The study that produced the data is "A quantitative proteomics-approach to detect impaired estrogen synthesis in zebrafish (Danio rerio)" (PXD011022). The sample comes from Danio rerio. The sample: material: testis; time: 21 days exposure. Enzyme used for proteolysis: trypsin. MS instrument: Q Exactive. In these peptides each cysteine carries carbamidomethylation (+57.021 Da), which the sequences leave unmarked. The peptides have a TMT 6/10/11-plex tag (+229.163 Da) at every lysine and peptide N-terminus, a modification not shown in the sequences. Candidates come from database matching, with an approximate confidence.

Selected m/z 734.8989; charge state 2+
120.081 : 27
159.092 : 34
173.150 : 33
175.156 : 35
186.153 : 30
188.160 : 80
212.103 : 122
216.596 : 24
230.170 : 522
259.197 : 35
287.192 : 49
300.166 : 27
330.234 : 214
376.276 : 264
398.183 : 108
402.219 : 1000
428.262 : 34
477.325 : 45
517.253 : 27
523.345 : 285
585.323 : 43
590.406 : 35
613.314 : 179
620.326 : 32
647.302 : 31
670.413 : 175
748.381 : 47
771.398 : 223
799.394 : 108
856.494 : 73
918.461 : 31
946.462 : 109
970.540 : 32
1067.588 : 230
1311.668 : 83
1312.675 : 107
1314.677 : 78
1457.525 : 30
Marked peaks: 120.081 = immonium F | 159.092 = immonium W | 212.103 = PN internal | 230.170 = whole tag | 259.197 = a1 | 287.192 = b1 | 376.276 = y1 | 398.183 = PNW internal | 402.219 = b2 | 523.345 = y2 | 585.323 = a4 | 613.314 = b4 | 670.413 = y3 | 771.398 = a5 | 799.394 = b5 | 856.494 = y4 | 946.462 = b6 | 970.540 = y5 | 1067.588 = y6
Possible sequences:
- GDPNWFFK (99%)
Chemical formula: C66[13C]8H103N13[15N]2O16
Explained intensity: 78%
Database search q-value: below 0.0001
Observed mass: 1467.783 Da